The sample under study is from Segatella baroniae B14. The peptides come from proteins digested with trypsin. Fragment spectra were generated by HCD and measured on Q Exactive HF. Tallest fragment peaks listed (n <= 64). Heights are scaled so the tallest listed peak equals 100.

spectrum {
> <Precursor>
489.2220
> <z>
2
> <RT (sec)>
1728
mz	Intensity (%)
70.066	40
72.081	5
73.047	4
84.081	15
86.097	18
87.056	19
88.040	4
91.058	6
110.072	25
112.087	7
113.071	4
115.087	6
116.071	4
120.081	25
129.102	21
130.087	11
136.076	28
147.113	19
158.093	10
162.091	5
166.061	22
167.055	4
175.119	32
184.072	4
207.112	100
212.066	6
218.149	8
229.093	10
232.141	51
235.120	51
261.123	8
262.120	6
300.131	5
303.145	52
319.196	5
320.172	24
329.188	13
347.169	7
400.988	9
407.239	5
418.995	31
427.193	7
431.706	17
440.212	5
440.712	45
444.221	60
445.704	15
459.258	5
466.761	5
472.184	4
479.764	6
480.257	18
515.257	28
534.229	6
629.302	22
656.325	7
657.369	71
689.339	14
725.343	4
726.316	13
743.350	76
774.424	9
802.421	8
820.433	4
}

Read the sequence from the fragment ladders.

The precursor at m/z 489.2220, charge 2+, has a neutral mass of 976.429 Da.

Series: y; read from: C-terminus; start: water plus a proton (19.018):
y1 175.119: +156.101 = R
y2 232.141: +57.022 = G
y3 347.169: +115.028 = D
y4 444.221: +97.052 = P
y5 515.257: +71.036 = A
y6 629.302: +114.045 = N
y7 743.350: +114.048 = N
Mass difference, last y ion to MH+: 234.09 = a gap, perhaps A + Y, or F + S, or M(+15.99) + S

These singly charged ions give only part of the sequence: [234.09]NNAPDGR.

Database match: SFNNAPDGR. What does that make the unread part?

SF weighs 234.100, for the gap of 234.09.
Whole peptide: calculated 976.436 Da, measured 976.429.

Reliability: confident, 99%
Fragment annotation: immonium P 70.066; immonium N 87.056; immonium D 88.040; immonium R-NH3 112.087; immonium F 120.081; y(1)-NH3 158.093; y(1) 175.119; a(2) 207.112; int. NN 229.093; y(2) 232.141; int. FN 262.120; int. NNA 300.131; y(3) 347.169; y(4)-NH3 427.193; y(4) 444.221; y(8)^2 445.704; y(5) 515.257; b(5) 534.229; y(6) 629.302; y(7)-H2O 725.343; y(7)-NH3 726.316; y(7) 743.350